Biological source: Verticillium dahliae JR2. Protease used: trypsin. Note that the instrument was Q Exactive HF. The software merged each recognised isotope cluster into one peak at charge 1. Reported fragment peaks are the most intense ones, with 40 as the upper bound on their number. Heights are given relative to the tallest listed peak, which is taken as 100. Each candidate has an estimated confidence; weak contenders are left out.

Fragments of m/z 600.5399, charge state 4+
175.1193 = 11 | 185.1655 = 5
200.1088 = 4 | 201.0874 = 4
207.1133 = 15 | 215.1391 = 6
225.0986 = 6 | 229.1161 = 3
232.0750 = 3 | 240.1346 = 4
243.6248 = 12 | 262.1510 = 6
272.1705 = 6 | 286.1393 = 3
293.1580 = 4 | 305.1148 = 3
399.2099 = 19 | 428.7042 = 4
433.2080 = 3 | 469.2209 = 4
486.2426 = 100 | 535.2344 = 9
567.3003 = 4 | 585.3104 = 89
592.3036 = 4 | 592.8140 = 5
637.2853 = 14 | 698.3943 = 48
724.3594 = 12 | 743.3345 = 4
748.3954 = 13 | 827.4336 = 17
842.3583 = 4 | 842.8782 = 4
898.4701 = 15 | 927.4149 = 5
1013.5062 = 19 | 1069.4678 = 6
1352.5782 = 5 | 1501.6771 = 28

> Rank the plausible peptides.
* KEIESHC(+57.02)ANFGLDAELVSHSR - 99%

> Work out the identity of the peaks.
175.1193: y(1)+ +R
262.1510: y(2)+ +S
399.2099: y(3)+ +H
200.1088: y(3)++
486.2426: y(4)+ +S
243.6248: y(4)++
585.3104: y(5)+ +V
293.1580: y(5)++
698.3943: y(6)+ +L
827.4336: y(7)+ +E
898.4701: y(8)+ +A
1013.5062: y(9)+ +D
592.3036: y(11)++ +GL
724.3594: b(6)+
1069.4678: b(9)+ +C(+57.02)AN
535.2344: b(9)++
637.2853: b(11)++ +FG
1501.6771: b(13)+ +LD
469.2209: y(4)-NH3+
567.3003: y(5)-H2O+
240.1346: b(2)-H2O+
842.8782: b(15)-NH3++
201.0874: internal AE
225.0986: internal SH
229.1161: internal LD
232.0750: internal C(+57.02)A
286.1393: internal GLD
433.2080: internal FGLD

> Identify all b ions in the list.
b6, b9, b11 and b13.